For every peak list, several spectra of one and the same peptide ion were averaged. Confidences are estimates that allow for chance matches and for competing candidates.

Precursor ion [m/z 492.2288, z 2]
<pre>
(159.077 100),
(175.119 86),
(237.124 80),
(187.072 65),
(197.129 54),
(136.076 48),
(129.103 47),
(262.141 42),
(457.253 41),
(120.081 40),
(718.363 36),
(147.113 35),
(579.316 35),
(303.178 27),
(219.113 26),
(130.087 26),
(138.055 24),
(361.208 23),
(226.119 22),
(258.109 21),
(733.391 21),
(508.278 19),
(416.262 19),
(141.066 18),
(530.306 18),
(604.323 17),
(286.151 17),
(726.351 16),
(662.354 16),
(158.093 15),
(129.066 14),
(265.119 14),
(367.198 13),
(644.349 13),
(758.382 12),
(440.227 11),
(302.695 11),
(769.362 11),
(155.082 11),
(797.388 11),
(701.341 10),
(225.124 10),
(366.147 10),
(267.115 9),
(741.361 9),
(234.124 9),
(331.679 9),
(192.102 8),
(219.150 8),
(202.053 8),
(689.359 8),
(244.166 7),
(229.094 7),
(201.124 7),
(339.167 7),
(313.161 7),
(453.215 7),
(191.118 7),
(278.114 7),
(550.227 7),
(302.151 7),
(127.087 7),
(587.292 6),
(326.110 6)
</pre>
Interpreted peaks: y1 147.113, y2 262.141, y3 361.208, y4 508.278, y5 579.316, y6 726.351, y7 797.388, b2 187.072, b3 258.109, y1-18 129.103, y1-17 130.087, y6-64 662.354, y7-64 733.391, a2 159.077, internal M[+15.9949]AF 366.147, imm F 120.081
Interpretation: DAAM[+15.9949]AFVDK
Reliability: 99%
Modified residues: oxidation on M4
Molecular formula: C42H66N10O15S
Calculated monoisotopic mass: 982.4430 Da

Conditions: Source species: Escherichia coli. The fragments were produced by HCD.